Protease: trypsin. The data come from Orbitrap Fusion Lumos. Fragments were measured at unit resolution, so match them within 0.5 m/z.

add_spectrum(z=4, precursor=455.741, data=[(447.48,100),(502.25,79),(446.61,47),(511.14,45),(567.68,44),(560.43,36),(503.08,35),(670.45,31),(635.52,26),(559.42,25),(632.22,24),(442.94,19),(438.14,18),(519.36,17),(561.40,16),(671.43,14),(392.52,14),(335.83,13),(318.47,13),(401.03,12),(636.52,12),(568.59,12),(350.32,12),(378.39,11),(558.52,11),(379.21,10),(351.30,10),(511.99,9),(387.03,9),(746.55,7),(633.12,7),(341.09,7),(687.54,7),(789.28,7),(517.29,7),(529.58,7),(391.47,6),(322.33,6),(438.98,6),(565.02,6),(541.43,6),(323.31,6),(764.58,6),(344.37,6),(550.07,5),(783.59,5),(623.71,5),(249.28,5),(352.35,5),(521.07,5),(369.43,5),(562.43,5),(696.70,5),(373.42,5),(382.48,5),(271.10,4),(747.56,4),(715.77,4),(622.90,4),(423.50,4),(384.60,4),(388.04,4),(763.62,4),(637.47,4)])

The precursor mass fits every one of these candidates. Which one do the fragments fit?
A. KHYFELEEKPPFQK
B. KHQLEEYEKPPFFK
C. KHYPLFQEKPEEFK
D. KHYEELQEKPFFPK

Answer: D
The b and y ions that match come to 7 for A, 12 for B, 8 for C and 21 for D.

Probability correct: 0.99
Fragment annotation:
318.47  y5 2+
446.61  y7 2+
511.14  y8 2+
567.68  y9 2+
632.22  y10 2+
635.52  y5
636.52  y5 iso1